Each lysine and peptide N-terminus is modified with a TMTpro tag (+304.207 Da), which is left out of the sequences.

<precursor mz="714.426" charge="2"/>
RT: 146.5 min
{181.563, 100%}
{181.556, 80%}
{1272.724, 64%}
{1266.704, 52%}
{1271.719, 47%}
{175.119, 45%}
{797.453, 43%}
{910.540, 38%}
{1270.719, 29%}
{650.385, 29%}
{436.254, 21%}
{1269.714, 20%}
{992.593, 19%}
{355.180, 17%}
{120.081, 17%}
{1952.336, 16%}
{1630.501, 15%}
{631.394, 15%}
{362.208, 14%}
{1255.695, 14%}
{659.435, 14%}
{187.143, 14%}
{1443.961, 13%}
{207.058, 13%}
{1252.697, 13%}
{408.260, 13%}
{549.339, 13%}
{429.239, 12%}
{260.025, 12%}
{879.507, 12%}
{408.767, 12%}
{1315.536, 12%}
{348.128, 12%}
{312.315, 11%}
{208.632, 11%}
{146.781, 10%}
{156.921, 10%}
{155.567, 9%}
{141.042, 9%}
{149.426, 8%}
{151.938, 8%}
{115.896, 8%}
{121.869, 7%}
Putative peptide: MLTFLMLVR (near certain, 99%)
PTMs: only the fixed ones | Molecular formula: C60[13C]7H115N13[15N]2O14S2 | Explained intensity: 29% | Protein: Cullin-associated NEDD8-dissociated protein 1 (CAND1, Q86VP6) | Residues: 1121-1129 | Neutral mass: 1426.837 Da
Fragment matches: {"175.119": "y1", "631.394": "y5", "879.507": "y7", "992.593": "y8", "436.254": "b1", "549.339": "b2", "650.385": "b3", "797.453": "b4", "910.540": "b5", "408.260": "a1", "362.208": "int LTF", "120.081": "imm F"}

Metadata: The biological material was derived from Homo sapiens. HEK293T lysate (10–20 µg) treated with compounds (50 µM, 1 h), DBIA probe labelling, SP3 one-pot digestion (Lys-C/trypsin), TMT 18-plex labelling, streptavidin enrichment of probe-labelled cysteine peptides, fractionation, Orbitrap Eclipse LC-MS/MS. Recorded for this sample: strain: HEK293T; material: cell lysate; extract: DBIA-labelled cysteine peptides, streptavidin enrichment. The proteins were cleaved with trypsin. Mass spectrometer Orbitrap Eclipse, fragmentation HCD.